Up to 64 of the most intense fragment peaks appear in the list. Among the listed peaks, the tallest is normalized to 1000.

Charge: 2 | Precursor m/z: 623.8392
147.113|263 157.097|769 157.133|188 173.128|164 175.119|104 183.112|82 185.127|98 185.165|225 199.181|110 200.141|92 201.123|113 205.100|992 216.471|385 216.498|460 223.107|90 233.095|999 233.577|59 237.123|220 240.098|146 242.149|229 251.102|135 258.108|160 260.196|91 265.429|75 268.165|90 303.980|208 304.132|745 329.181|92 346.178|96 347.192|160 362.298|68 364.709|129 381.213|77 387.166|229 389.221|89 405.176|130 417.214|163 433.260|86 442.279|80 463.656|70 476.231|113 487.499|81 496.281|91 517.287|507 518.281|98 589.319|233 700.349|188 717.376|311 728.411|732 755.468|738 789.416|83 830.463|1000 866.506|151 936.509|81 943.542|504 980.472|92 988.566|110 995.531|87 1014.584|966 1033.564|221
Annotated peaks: 147.113 [y1+ +K], 347.192 [y3+ +AE], 476.231 [y4+ +E], 589.319 [y5+ +I], 717.376 [y6+ +Q], 830.463 [y7+ +L], 943.542 [y8+ +I], 1014.584 [y9+ +A], 233.095 [b2+ +TM], 304.132 [b3+ +A], 417.214 [b4+ +I], 329.181 [y3-H2O+], 700.349 [y6-NH3+], 205.100 [a2+], 389.221 [a4+], 157.133 [int. AI-CO], 185.127 [int. AI], 242.149 [int. LQ]
Shortlist:
  TMAILQIEAEK	very high, 99%
PTMs: none | Elemental formula: C54H95N13O18S | Theoretical neutral mass: 1245.6639 Da | Precursor error: -0.0 ppm | Share of listed intensity explained: 48% | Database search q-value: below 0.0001 | Protein's organism: Bos taurus | Observed mass: 1245.664 Da | Residues the ladder does not order: T1-M2, A9-E10

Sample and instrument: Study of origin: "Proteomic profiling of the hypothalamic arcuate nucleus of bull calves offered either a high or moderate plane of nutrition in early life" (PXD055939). This sample is of Bos taurus origin. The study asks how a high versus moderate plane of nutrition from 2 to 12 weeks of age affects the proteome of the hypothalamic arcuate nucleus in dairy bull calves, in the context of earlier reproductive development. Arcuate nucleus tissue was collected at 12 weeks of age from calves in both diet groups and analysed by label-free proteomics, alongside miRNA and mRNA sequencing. Conditions of this sample: material: hypothalamic arcuate nucleus. The digesting enzyme was trypsin. MS/MS on Q Exactive HF, fragmentation by HCD.